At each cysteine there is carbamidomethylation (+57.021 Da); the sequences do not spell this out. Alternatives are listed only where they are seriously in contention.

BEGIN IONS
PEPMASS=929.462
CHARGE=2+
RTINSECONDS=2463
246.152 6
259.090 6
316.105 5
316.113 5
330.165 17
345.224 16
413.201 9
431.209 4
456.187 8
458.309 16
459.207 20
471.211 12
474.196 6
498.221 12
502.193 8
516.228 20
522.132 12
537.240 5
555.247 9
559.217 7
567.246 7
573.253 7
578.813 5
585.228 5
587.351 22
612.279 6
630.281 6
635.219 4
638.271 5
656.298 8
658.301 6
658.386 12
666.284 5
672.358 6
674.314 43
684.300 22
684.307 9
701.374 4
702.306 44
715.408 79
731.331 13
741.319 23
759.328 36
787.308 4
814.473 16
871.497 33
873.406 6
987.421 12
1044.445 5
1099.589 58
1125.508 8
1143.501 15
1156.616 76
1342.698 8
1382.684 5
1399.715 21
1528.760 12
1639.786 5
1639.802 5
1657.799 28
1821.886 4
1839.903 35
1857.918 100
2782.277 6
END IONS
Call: TVEEGWGPMGVGAEIVAR (almost certain)
Calculated monoisotopic mass: 1856.9091 Da; Bonds covered: 14 of 17; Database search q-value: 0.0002; From protein: Pyruvate dehydrogenase E1 component subunit beta (CCNA_01800, A0A0H3C950); Protein's organism: Caulobacter vibrioides; Peptide ends: one end was not made by the enzyme
Labelled peaks: 246.152 [y2+] | 345.224 [y3+] | 458.309 [y4+] | 587.351 [y5+] | 658.386 [y6+] | 715.408 [y7+] | 814.473 [y8+] | 871.497 [y9+] | 1099.589 [y11+] | 1156.616 [y12+] | 578.813 [y12++] | 1342.698 [y13+] | 1399.715 [y14+] | 1528.760 [y15+] | 1657.799 [y16+] | 330.165 [b3+] | 459.207 [b4+] | 516.228 [b5+] | 702.306 [b6+] | 759.328 [b7+] | 987.421 [b9+] | 1044.445 [b10+] | 1143.501 [b11+] | 1382.684 [y14-NH3+] | 1639.786 [y16-H2O+] | 498.221 [b5-H2O+] | 684.300 [b6-H2O+] | 741.319 [b7-H2O+] | 1125.508 [b11-H2O+] | 431.209 [a4+] | 674.314 [a6+] | 731.331 [a7+] | 1857.918 [prec+] | 259.090 [internal EE] | 316.113 [internal EEG] | 502.193 [internal EEGW]

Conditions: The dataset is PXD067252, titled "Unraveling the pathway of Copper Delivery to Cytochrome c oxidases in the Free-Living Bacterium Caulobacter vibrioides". The sample was obtained from Caulobacter vibrioides NA1000. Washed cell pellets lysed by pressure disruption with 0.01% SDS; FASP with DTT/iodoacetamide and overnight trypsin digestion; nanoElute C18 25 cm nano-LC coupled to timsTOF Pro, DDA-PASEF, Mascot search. Experimental condition: strain: NA1000; material: whole cells. Proteolytic enzyme: trypsin. The instrument in this experiment was timsTOF Pro.